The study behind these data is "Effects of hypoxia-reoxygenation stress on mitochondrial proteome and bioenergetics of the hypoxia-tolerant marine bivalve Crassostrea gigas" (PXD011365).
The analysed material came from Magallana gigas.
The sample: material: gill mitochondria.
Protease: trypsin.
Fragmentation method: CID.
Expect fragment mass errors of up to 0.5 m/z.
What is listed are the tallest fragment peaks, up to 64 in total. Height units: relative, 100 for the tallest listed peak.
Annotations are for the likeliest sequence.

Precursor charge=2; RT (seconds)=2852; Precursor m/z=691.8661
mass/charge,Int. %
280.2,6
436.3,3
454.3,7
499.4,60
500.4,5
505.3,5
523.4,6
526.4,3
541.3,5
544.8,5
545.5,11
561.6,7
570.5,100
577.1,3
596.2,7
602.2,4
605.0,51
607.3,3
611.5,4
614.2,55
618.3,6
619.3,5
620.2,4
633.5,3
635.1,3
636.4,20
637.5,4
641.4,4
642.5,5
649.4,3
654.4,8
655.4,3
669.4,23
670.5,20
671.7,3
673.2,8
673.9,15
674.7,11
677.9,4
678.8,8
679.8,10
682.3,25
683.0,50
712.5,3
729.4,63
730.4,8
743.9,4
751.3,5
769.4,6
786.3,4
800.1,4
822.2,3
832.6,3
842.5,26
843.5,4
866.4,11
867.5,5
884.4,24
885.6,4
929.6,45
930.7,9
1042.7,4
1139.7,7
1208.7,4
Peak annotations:
* 499.4 = y4
* 729.4 = y6
* 842.5 = y7
* 929.6 = y8
* 1042.7 = y9
* 1139.7 = y10
* 570.5 = y10++
* 642.5 = y12++
* 454.3 = b5
* 541.3 = b6
* 654.4 = b7
* 769.4 = b8
* 884.4 = b9
* 605.0 = y11-H2O++
* 436.3 = b5-H2O
* 523.4 = b6-H2O
* 636.4 = b7-H2O
* 751.3 = b8-H2O
* 866.4 = b9-H2O
* 614.2 = y11++ or y5
* 683.0 = p-H2O++
* 500.4 = y4 isotope
* 637.5 = b7-H2O isotope
* 655.4 = b7 isotope
* 730.4 = y6 isotope
* 843.5 = y7 isotope
* 867.5 = b9-H2O isotope
* 885.6 = b9 isotope
* 930.7 = y8 isotope
Peptide: VGSPLSIDDPVQR
How sure: almost certain, 99%
Modified residues: none
Mass error: -1.8 ppm
Explained intensity: 72%
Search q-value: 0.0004
Neutral mass: 1381.718 Da